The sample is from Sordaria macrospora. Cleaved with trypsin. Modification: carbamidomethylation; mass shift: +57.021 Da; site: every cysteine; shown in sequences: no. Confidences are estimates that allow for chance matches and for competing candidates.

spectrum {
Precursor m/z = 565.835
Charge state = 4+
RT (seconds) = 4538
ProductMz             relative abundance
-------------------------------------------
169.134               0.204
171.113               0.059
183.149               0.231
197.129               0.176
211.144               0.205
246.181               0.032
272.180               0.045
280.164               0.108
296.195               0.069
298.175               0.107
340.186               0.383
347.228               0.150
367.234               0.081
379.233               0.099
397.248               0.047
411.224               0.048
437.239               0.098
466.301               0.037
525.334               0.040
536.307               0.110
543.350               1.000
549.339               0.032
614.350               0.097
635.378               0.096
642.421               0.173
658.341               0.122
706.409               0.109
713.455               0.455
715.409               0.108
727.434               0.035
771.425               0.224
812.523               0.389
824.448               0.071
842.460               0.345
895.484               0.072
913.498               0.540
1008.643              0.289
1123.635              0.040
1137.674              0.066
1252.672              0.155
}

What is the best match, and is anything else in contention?
ADIKTELAAPIEPVVAVPVTVK [99%]

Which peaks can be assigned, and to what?
m/z 169.134: PV-CO internal
m/z 171.113: VA internal
m/z 183.149: PI-CO internal
m/z 197.129: PV internal
m/z 211.144: PI internal
m/z 246.181: y2
m/z 272.180: y5^2
m/z 280.164: PVT-H2O internal
m/z 296.195: PVV internal
m/z 298.175: PVT internal
m/z 340.186: PIE internal
m/z 347.228: y3
m/z 367.234: PVVA internal
m/z 397.248: VPVT internal
m/z 411.224: b4-NH3
m/z 437.239: PIEP internal
m/z 466.301: PVVAV internal
m/z 525.334: y5-H2O
m/z 536.307: PIEPV internal
m/z 543.350: y5
m/z 635.378: PIEPVV internal
m/z 642.421: y6
m/z 658.341: b6
m/z 713.455: y7
m/z 771.425: b7
m/z 812.523: y8
m/z 824.448: b8-H2O
m/z 842.460: b8
m/z 895.484: b9-H2O
m/z 913.498: b9
m/z 1008.643: y10
m/z 1123.635: b11
m/z 1252.672: b12

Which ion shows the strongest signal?
The signal at m/z 543.350 is annotated y5: the last 5 residues (PVTVK), charge 1+.

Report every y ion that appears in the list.
y2, y3, y5, y6, y7, y8 and y10.